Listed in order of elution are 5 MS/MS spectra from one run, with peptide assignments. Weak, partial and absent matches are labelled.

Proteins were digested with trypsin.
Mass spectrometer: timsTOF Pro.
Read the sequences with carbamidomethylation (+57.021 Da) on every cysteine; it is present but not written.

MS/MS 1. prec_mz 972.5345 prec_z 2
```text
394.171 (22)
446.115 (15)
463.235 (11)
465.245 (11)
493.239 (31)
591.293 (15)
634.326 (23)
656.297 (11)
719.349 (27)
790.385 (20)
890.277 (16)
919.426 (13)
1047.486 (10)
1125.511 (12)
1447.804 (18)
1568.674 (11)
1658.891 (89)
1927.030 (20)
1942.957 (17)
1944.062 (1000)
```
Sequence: VSVPNHPQALGDASLIVAR (possible)
Ions assigned:
y14	1447.804
y16	1658.891
b6	634.326
parent	1944.062

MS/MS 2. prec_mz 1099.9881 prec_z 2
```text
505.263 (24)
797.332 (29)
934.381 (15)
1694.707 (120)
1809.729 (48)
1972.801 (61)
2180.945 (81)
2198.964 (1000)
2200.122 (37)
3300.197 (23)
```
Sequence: LIYDPFCENLHYNEDEK (probable)
Bond coverage: 5 of 16
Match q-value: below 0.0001
Ions assigned:
y6	797.332
y7	934.381
y13	1694.707
y14	1809.729
y15	1972.801
b4	505.263
parent	2198.964

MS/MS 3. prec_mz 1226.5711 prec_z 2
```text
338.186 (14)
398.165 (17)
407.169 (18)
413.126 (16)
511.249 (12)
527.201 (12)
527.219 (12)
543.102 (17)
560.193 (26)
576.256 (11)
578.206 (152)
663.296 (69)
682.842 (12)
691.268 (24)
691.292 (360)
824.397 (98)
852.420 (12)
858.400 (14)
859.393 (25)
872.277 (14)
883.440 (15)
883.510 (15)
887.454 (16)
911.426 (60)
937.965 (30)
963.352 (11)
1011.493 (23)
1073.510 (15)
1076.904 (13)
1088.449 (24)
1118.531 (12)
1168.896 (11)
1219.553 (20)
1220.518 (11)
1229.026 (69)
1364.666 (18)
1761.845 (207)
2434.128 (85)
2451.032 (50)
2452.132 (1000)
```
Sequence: DGEEFIPANDPGLSVSPGSGTFMK (probable)
Bond coverage: 7 of 23
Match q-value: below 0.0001
Ions assigned:
y8	824.397
y9	911.426
y14	1364.666
y14²⁺	682.842
y18	1761.845
y19²⁺	937.965
y20²⁺	1011.493
b5	578.206
b6	691.292
b8	859.393
b10	1088.449
b4-H2O	413.126
b5-H2O	560.193
a6	663.296
parent	2452.132
int. PAND	398.165

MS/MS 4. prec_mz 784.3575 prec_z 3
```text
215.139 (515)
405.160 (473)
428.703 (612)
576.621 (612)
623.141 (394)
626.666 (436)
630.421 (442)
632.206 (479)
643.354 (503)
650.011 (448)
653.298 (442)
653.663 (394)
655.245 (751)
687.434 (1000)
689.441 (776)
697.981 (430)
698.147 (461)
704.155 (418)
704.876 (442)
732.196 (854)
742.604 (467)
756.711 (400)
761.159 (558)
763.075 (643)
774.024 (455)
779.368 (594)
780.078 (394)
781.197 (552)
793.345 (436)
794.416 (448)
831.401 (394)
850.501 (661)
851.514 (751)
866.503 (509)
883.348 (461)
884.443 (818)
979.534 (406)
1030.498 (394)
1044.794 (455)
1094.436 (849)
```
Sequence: FDDFEVETEMEEYGTGVILK (possible)
Ions assigned:
y6	630.421
y7	687.434
y8	850.501
y9	979.534
b9-H2O	1094.436

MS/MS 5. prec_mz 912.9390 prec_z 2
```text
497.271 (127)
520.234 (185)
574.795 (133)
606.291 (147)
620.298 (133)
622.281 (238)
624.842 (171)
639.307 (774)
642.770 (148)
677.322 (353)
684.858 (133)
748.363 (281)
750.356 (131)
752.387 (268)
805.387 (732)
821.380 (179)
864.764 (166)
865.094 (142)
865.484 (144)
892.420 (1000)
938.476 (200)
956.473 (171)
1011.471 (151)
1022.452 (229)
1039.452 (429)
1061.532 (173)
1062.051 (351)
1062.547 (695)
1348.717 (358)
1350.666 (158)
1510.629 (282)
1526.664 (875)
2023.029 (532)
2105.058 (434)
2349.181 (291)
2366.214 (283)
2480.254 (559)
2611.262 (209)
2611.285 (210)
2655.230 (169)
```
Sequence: [Gln->pyro-Glu]-QPGSLGPGQKGASGPSSSSR (probable)
Bond coverage: 6 of 19
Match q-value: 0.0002
Ions assigned:
y10	892.420
b7	620.298
b8	677.322
b9	805.387
b12	1061.532
b13²⁺	574.795